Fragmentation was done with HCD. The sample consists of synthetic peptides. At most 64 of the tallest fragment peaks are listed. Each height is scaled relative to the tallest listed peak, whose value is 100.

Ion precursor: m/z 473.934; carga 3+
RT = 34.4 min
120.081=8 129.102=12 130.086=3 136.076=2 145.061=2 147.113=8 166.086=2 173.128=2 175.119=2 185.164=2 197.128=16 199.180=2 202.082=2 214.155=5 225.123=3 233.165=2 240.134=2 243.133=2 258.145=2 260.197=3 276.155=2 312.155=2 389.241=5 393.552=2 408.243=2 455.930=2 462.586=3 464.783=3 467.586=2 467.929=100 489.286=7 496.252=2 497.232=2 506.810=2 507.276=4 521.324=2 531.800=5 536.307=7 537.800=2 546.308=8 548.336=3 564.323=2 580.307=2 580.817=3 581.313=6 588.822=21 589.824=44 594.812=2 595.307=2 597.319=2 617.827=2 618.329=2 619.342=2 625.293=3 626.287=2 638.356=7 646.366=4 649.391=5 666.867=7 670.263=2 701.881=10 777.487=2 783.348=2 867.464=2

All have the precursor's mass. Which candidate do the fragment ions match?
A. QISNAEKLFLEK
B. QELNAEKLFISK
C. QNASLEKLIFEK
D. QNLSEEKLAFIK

Select A (QISNAEKLFLEK).

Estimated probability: 0.99
Assignments:
120.081 F immonium
129.102 y(1)-H2O
130.086 y(1)-NH3
147.113 y(1)
202.082 internal SN
214.155 a(2)
225.123 b(2)-NH3
243.133 internal LE
258.145 y(2)-H2O
276.155 y(2)
312.155 b(3)-NH3
389.241 y(3)
393.552 y(10)+++
467.929 precursor-H2O+++
489.286 y(8)++
496.252 b(5)-H2O
497.232 b(5)-NH3
507.276 b(9)-H2O++
536.307 y(4)
537.800 y(9)-NH3++
546.308 y(9)++
580.817 y(10)-H2O++
581.313 y(10)-NH3++
589.824 y(10)++
625.293 b(6)-H2O
646.366 y(11)++
649.391 y(5)
777.487 y(6)
867.464 b(8)-NH3